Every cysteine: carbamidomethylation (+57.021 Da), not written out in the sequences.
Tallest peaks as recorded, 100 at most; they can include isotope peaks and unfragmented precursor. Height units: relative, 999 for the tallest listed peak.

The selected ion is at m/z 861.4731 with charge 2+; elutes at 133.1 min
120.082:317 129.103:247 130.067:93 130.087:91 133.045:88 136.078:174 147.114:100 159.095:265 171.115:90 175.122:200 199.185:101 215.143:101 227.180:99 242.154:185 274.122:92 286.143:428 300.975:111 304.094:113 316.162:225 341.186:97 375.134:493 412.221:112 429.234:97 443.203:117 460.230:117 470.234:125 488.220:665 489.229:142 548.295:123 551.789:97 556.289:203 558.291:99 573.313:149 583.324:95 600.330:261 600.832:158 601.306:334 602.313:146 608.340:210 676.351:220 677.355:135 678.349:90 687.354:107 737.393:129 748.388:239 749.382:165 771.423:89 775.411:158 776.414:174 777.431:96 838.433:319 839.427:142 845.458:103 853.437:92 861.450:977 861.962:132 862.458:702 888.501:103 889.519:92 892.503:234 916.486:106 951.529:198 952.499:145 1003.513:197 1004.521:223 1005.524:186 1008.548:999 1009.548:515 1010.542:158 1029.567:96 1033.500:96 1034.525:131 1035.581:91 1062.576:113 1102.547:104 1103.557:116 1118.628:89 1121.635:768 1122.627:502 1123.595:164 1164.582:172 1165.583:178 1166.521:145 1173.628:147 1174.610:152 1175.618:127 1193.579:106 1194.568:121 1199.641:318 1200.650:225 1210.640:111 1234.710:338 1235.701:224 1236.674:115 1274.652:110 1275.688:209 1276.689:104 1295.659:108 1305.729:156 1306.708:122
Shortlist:
  IGDMAILGITESFQVK, 0.99
PTMs: none | Calculated monoisotopic mass: 1720.9070 Da | Mass error: +14.3 ppm | Share of listed intensity explained: 33% | Cleavages seen: 11 of 15 | From protein: T-complex protein 1 subunit beta (CCT2, P78371) | Taxon: Homo sapiens
Fragment matches:
120.082: imm. F
129.103: y1-H2O
130.087: y1-NH3
147.114: y1
171.115: b2
286.143: b3
460.230: a5
488.220: b5
573.313: a6
601.306: b6
602.313: b6 M+1
608.340: y5
737.393: y6
771.423: b8
776.414: y14 2+
838.433: y7
951.529: y8
1008.548: y9
1009.548: y9 M+1
1121.635: y10
1234.710: y11
1305.729: y12

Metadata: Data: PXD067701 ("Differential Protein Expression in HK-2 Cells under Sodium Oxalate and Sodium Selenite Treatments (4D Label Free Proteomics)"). The sample was obtained from Homo sapiens. Conditions of this sample: strain: HK-2; material: cells. The protein sample was treated with trypsin for digestion. Note that the data were acquired on Q Exactive with HCD fragmentation.